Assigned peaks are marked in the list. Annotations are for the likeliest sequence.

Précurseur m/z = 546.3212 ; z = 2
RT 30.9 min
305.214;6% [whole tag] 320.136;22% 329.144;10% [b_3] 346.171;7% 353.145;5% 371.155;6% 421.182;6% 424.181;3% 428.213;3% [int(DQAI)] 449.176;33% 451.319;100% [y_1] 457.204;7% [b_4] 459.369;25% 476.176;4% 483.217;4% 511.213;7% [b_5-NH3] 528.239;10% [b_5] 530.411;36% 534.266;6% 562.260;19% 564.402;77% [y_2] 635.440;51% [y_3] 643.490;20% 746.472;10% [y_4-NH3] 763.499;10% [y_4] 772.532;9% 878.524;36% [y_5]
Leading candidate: NVDQAIK[TMTpro]
How sure: secure
Protein: Microtubule-actin cross-linking factor 1, isoforms 6/7 (MACF1, O94854)
Residues: 1636-1642
Organism: Homo sapiens
Stretches of unproven order: N1-V2

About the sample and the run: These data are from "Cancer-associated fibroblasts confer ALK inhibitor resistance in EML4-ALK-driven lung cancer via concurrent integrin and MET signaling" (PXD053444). The sample was prepared from Homo sapiens. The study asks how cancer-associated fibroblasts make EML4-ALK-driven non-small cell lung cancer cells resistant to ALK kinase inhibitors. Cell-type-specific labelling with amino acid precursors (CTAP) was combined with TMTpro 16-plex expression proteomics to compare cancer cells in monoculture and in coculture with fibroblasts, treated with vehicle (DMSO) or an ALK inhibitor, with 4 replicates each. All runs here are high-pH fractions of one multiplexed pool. Experimental condition: run type: fraction series; extract: whole proteome (no phospho-enrichment); tmt channels: vehicle (DMSO) or ALK inhibitor (AL1), monoculture or coculture with fibroblasts, 4 replicates each; fraction: 04. Protein cleavage by trypsin. Acquired on Q Exactive.